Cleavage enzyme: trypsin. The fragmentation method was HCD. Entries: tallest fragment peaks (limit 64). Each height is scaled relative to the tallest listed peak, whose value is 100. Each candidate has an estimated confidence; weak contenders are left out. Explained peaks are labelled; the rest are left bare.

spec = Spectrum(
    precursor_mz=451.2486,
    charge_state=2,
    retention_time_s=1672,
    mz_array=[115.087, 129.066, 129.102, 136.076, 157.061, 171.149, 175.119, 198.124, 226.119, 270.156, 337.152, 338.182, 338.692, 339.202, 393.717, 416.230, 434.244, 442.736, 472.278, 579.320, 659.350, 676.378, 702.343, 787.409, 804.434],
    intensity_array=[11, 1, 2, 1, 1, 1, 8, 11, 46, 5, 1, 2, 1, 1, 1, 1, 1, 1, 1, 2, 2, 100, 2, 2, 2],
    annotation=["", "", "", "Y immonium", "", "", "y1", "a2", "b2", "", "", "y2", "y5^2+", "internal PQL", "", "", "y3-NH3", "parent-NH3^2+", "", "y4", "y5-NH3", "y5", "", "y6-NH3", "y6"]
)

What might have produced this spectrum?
{"PQPQLYR": "99%"}

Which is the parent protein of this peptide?
Exosome complex component 10 (EXOSC10, Q01780), residues 275 to 281.

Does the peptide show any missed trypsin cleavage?
No, none.

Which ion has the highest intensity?
m/z 676.378 corresponds to y5, i.e. the last 5 residues (PQLYR), charge 1+.